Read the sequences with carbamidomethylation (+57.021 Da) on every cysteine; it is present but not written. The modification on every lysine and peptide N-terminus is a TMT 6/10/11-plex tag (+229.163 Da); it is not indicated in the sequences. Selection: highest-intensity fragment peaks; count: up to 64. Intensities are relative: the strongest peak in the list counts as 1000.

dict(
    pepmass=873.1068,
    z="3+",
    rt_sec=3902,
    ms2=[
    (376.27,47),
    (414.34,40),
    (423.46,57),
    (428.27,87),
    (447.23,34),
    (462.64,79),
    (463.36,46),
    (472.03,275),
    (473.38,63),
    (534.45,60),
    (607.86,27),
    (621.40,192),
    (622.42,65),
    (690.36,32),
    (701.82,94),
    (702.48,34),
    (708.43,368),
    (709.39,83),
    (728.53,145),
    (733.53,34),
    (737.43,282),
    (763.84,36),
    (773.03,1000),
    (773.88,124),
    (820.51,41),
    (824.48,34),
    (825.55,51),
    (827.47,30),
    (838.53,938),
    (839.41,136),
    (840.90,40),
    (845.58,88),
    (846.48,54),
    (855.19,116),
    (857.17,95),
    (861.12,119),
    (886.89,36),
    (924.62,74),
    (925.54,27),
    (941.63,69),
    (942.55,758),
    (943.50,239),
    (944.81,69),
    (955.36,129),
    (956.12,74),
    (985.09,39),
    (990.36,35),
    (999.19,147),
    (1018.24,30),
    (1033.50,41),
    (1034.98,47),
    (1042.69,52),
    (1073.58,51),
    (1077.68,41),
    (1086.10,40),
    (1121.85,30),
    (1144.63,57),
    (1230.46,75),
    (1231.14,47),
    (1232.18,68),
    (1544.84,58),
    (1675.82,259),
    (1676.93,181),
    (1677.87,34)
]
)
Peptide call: YRPGYSSSSTSAAMPHSSSAK (prob. 99%)
Mods: only the fixed ones; Elemental formula: C106[13C]8H179N29[15N]2O37S; Monoisotopic mass: 2616.3008 Da; Error: -0.8 ppm; Share of listed intensity explained: 73%; Source protein: Palmitoyltransferase ZDHHC5 (ZDHHC5, Q9C0B5); Protein positions: 354-374; Neutral mass: 2616.299 Da
Assignments: y1 (376.27); y6++ (423.46); y2 (447.23); y7++ (472.03); y3 (534.45); b9++ (607.86); y4 (621.40); y4 iso1 (622.42); b11++ (701.82); y5 (708.43); y5 iso1 (709.39); b12-H2O++ (728.53); b13++ (773.03); y6-H2O (827.47); b14++ (838.53); y6 (845.58); y6 iso1 (846.48); b15++ (886.89); y7-H2O (924.62); y7 (942.55); y7 iso1 (943.50); b16++ (955.36); b17++ (999.19); b18-H2O++ (1033.50); y19++ (1034.98); b18++ (1042.69); y8 (1073.58); b19++ (1086.10); y9 (1144.63); b13 (1544.84); b14 (1675.82); b14 iso1 (1676.93)

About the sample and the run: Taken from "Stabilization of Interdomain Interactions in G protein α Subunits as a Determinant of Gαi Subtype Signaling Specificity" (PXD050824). The sample was sourced from Homo sapiens. For digestion, trypsin was used. How were the spectra acquired? On Orbitrap Fusion, using CID. Fragments were measured at unit resolution, so match them within 0.5 m/z.